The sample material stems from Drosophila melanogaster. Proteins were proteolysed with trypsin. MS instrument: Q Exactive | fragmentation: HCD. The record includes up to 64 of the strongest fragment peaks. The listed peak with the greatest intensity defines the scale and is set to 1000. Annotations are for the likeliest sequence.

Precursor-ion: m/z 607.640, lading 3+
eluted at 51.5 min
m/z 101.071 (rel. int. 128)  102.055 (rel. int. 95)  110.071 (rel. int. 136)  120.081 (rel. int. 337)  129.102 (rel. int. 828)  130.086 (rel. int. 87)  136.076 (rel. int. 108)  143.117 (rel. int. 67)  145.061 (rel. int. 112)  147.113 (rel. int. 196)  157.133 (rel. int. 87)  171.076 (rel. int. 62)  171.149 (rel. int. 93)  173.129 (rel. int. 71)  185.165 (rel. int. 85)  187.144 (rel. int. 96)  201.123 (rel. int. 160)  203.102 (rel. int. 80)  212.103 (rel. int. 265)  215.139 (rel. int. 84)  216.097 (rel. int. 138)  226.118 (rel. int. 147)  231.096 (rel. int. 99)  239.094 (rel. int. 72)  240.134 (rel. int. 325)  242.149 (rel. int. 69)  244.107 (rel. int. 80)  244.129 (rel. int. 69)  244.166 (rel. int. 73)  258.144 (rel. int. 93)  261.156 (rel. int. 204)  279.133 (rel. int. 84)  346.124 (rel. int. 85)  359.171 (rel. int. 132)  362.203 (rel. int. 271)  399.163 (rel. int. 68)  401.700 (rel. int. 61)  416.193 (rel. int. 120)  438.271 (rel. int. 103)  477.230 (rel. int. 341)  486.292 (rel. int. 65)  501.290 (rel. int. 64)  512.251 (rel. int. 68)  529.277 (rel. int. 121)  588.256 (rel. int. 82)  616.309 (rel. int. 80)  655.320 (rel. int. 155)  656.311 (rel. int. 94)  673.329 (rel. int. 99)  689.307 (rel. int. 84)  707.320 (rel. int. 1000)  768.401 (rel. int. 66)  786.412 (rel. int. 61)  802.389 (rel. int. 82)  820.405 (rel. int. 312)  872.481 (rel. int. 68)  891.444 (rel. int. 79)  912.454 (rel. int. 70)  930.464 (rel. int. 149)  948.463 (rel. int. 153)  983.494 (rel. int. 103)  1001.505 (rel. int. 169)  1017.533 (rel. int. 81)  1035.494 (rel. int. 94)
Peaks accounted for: 147.113 -> y1 +K, 261.156 -> y2 +N, 362.203 -> y3 +T, 477.230 -> y4 +D, 707.320 -> y6 +TE, 820.405 -> y7 +L, 891.444 -> y8 +A, 948.463 -> y9 +G, 1035.494 -> y10 +S, 258.144 -> b2 +EK, 616.309 -> b5 +PNF, 673.329 -> b6 +G, 786.412 -> b7 +L, 930.464 -> b9 +SG, 1001.505 -> b10 +A, 129.102 -> y1-H2O, 130.086 -> y1-NH3, 244.129 -> y2-NH3, 689.307 -> y6-H2O, 802.389 -> y7-H2O, 401.700 -> y7-H2O^2+, 240.134 -> b2-H2O, 226.118 -> b4-H2O^2+, 655.320 -> b6-H2O, 768.401 -> b7-H2O, 912.454 -> b9-H2O, 983.494 -> b10-H2O, 102.055 -> a1, 145.061 -> internal SG, 173.129 -> internal LS-CO, 187.144 -> internal LT-CO, 201.123 -> internal LS, 203.102 -> internal TE-CO, 212.103 -> internal PN, 215.139 -> internal LT, 216.097 -> internal TN, 231.096 -> internal TE, 242.149 -> internal GAL, 346.124 -> internal TED, 359.171 -> internal PNF, 416.193 -> internal PNFG, 529.277 -> internal PNFGL, 120.081 -> imm F
Likeliest peptide: EKPNFGLSGALTEDTNK
Match confidence: 99%
Mods: none | Molecular formula: C78H125N21O29 | Calculated mass: 1819.8952 Da | Matched intensity: 81% | Cleavages seen: 12 of 16 | Protein match: RE68879p (Dmel\CG17168, Q9W5Q1) | Location: 244-260 | Observed mass: 1819.898 Da | Order not shown by the fragments: E1-K2, P3-F5, T12-E13